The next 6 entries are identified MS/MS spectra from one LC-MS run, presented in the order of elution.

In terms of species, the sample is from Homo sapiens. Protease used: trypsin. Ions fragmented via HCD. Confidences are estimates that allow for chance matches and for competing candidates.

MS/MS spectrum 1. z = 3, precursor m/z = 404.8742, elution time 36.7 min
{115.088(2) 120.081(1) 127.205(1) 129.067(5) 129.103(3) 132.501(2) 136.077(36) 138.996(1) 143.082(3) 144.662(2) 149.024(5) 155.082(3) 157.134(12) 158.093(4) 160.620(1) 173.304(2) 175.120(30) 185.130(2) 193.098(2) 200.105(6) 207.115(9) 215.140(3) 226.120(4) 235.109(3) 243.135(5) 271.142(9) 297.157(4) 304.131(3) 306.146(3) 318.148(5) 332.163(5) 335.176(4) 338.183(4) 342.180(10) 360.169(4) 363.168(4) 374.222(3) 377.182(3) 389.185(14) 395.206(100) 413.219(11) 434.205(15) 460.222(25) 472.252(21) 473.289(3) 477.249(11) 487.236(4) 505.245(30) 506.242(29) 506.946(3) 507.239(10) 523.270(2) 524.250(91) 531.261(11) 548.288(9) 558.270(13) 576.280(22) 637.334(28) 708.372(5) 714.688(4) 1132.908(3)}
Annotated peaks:
175.120 y(1)
338.183 y(2)
395.206 y(3)
524.250 y(4)
637.334 y(5)
708.372 y(6)
129.067 b(2)
200.105 b(3)
363.168 b(4)
434.205 b(5)
505.245 b(6)
576.280 b(7)
158.093 y(1)-NH3
506.242 y(4)-H2O
487.236 b(6)-H2O
558.270 b(7)-H2O
335.176 a(4)
477.249 a(6)
548.288 a(7)
115.088 internal AA-CO
143.082 internal AA
157.134 internal AL-CO
185.130 internal AL
207.115 internal AY-CO
215.140 internal LQ(deam)-CO
235.109 internal AY
243.135 internal LQ(deam)
306.146 internal AYA
377.182 internal AYAA
136.077 immonium Y
Top hit: AGAYAAALQ(deam)GYR - 0.99
Mods: deamidation on Q9
Protein's organism: Homo sapiens

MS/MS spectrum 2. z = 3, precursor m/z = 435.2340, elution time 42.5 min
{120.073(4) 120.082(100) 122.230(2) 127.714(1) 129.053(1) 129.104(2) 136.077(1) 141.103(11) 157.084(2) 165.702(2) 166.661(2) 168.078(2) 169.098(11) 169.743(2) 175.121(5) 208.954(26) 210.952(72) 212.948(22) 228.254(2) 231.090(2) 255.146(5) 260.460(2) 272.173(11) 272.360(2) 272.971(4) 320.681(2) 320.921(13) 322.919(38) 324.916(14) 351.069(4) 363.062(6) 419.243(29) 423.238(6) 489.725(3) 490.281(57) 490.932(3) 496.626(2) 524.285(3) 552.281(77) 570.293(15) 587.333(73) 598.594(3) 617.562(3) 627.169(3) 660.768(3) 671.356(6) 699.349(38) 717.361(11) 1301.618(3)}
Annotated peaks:
175.121 y(1)
272.173 y(2)
419.243 y(3)
490.281 y(4)
587.333 y(5)
570.293 b(4)
717.361 b(5)
255.146 y(2)-NH3
423.238 b(3)-H2O
552.281 b(4)-H2O
699.349 b(5)-H2O
141.103 internal PA-CO
169.098 internal PA
120.082 immonium F
Top hit: (ac)-RLEEFPAFPR - 0.99
Mods: acetylation on the N-terminus
Protein's organism: Homo sapiens

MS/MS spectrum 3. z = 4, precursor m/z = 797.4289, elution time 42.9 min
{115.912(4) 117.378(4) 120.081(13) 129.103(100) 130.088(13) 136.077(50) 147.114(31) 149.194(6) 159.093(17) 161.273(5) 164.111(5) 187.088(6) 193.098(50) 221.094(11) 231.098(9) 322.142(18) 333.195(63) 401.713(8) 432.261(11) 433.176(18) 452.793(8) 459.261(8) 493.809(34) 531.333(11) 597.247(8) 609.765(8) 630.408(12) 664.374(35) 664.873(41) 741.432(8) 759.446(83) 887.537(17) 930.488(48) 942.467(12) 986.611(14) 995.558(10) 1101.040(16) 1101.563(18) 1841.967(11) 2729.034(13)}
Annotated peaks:
147.114 y(1)
333.195 y(2)
432.261 y(3)
531.333 y(4)
630.408 y(5)
759.446 y(6)
887.537 y(7)
986.611 y(8)
493.809 y(8)(2+)
664.374 y(11)(2+)
221.094 b(2)
322.142 b(3)
942.467 b(8)
930.488 b(16)(2+)
1101.040 b(19)(2+)
129.103 y(1)-H2O
130.088 y(1)-NH3
741.432 y(6)-H2O
433.176 b(4)-H2O
1841.967 b(16)-H2O
193.098 a(2)
231.098 internal TE
459.261 internal SKKD
120.081 immonium F
136.077 immonium Y
159.093 immonium W
664.873 y(11)(2+)+i
Top hit: GYTEYKVTAQFISKKDPEDVKEVVVWK - 0.90
Mods: none
Protein's organism: Homo sapiens

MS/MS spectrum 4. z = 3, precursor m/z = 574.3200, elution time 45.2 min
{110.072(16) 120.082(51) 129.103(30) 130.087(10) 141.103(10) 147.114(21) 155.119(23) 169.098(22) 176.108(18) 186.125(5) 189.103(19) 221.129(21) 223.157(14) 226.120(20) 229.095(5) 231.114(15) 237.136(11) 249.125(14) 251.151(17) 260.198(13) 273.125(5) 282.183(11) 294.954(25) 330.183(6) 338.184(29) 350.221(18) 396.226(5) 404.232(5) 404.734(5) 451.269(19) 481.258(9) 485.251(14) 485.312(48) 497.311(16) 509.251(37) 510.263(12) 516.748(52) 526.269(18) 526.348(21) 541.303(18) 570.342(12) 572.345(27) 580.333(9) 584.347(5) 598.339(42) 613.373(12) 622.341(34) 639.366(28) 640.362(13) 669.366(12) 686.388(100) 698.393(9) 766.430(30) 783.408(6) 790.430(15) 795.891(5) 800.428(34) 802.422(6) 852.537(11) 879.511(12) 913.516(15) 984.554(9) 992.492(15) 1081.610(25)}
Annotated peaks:
147.114 y(1)
260.198 y(2)
485.312 y(4)
572.345 y(5)
686.388 y(6)
800.428 y(7)
913.516 y(8)
984.554 y(9)
1081.610 y(10)
541.303 y(10)(2+)
129.103 y(1)-H2O
130.087 y(1)-NH3
669.366 y(6)-NH3
783.408 y(7)-NH3
273.125 b(2)-H2O
509.251 b(4)-H2O
622.341 b(5)-H2O
790.430 b(7)-H2O
141.103 internal PA-CO
169.098 internal PA
223.157 internal HI-CO
226.120 internal PQ
229.095 internal NN
237.136 internal VH
251.151 internal HI
282.183 internal IPA
338.184 internal TVH
350.221 internal VHI
396.226 internal PALN
451.269 internal TVHI
110.072 immonium H
120.082 immonium F
Top hit: (ac)-FTVHIPALNNSPQLK - 0.99
Mods: acetylation on the N-terminus
Protein's organism: Homo sapiens

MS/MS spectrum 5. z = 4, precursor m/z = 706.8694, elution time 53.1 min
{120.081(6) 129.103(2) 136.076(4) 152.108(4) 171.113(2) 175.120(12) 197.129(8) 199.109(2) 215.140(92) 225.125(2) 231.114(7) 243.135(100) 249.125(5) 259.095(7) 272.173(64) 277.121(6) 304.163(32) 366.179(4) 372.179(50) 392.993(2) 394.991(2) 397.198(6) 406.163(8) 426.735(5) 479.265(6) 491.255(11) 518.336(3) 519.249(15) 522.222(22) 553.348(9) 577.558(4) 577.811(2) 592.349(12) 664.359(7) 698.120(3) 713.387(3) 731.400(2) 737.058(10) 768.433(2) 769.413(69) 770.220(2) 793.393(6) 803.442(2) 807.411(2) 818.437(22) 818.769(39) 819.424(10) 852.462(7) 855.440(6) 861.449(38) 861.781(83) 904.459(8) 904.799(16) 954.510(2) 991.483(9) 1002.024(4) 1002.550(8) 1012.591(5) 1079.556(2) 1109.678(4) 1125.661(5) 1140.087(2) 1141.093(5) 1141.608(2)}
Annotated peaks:
175.120 y(1)
304.163 y(2)
803.442 y(7)
1079.556 y(9)
664.359 y(17)(3+)
713.387 y(18)(3+)
737.058 y(19)(3+)
769.413 y(20)(3+)
818.437 y(21)(3+)
861.449 y(22)(3+)
904.459 y(23)(3+)
243.135 b(2)
372.179 b(3)
519.249 b(4)
1140.087 b(20)(2+)
225.125 b(2)-H2O
215.140 a(2)
491.255 a(4)
249.125 internal EF-CO
259.095 internal EE
277.121 internal EF
406.163 internal EEF
120.081 immonium F
818.769 y(21)(3+)+i
861.781 y(22)(3+)+i
904.799 y(23)(3+)+i
Top hit: LEEFPAFPRAQVFGRFEASVIEER - 0.99
Mods: none
Protein's organism: Homo sapiens

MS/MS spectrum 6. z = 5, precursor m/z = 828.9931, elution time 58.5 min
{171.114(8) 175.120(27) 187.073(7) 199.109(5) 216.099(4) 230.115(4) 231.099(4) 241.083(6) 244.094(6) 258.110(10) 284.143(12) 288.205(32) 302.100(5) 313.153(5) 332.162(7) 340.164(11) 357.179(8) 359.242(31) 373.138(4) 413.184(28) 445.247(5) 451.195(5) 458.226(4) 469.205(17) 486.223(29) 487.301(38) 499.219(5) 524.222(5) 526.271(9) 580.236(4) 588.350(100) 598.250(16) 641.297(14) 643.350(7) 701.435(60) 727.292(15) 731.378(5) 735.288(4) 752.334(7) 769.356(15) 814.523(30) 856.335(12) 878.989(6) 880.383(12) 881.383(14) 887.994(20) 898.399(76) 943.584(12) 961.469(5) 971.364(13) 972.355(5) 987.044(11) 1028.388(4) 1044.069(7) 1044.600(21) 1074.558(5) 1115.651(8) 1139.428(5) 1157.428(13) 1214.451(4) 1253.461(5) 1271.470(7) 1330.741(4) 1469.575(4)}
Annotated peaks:
175.120 y(1)
288.205 y(2)
359.242 y(3)
487.301 y(4)
588.350 y(5)
701.435 y(6)
814.523 y(7)
1115.651 y(10)
1330.741 y(12)
887.994 y(16)(2+)
987.044 y(18)(2+)
1044.069 y(20)(2+)
357.179 b(3)
486.223 b(4)
769.356 b(6)
898.399 b(7)
878.989 y(16)-H2O(2+)
752.334 b(6)-NH3
880.383 b(7)-H2O
458.226 a(4)
171.114 internal PT-CO
187.073 internal GE
199.109 internal PT
216.099 internal SQ
230.115 internal TQ
231.099 internal TE
244.094 internal DQ
258.110 internal QE
284.143 internal PW
302.100 internal EDG
313.153 internal GGPT
332.162 internal PAY
340.164 internal PGGQ
373.138 internal DQE
413.184 internal EPW
445.247 internal PAYL
469.205 internal PGGQE
598.250 internal PGGQEE
643.350 internal PTPAYL
Top hit: LDQEPWEPGGQEEEEDGEGGPTPAYLSQATELITQALR - 0.90
Mods: none
Protein's organism: Homo sapiens